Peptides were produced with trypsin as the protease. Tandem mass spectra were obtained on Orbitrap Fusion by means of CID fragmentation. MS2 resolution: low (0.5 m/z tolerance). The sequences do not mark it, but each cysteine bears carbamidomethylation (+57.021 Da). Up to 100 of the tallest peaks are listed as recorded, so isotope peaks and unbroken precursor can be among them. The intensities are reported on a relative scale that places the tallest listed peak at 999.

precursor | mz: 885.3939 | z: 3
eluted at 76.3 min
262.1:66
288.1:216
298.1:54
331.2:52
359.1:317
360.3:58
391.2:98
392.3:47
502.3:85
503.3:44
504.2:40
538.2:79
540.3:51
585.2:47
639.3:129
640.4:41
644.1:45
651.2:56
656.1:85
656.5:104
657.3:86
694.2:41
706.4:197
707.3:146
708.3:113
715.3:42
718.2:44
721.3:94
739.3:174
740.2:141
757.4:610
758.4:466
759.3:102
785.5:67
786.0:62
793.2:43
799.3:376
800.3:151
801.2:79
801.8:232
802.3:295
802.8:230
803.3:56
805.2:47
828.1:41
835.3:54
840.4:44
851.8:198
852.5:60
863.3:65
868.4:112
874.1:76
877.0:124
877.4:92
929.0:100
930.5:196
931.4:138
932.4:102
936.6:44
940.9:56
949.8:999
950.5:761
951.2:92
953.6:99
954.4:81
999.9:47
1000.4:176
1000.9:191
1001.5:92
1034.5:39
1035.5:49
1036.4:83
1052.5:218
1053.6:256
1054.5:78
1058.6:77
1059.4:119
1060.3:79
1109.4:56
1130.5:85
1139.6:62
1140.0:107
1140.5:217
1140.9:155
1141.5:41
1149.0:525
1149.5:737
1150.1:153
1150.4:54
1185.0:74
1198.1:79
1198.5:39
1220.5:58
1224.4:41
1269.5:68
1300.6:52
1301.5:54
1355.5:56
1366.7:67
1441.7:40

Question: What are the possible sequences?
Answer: SEAAPEATPVVSSQGNAQMCTFESR
Conf.: 99%
Competing matches: none close

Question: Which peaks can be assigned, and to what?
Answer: 262.1 (y2+) | 288.1 (b3+) | 331.2 (a4+) | 359.1 (b4+) | 360.3 (b4+ iso1) | 391.2 (y3+) | 538.2 (y4+) | 585.2 (b6+) | 639.3 (y5+) | 640.4 (y5+ iso1) | 739.3 (b8-H2O+) | 757.4 (b8+) | 799.3 (y6+) | 800.3 (y6+ iso1) | 802.3 (y14++) | 851.8 (y15++) | 930.5 (y7+) | 931.4 (y7+ iso1) | 949.8 (y17++) | 1000.4 (y18++) | 1034.5 (b11-H2O+) | 1052.5 (b11+) | 1059.4 (b21++) | 1139.6 (b12+) | 1300.6 (y11+)

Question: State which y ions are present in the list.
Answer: y2, y3, y4, y5, y6, y7, y11, y14, y15, y17 and y18.

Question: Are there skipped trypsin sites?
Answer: The peptide contains none.

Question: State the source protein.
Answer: CHCH domain-containing protein (AB1Y20_008365, A0AB34IUC2), residues 81 to 105.

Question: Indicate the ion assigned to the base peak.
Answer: m/z 949.8 = y17++; the last 17 residues (PVVSSQGNAQMCTFESR), charge 2+.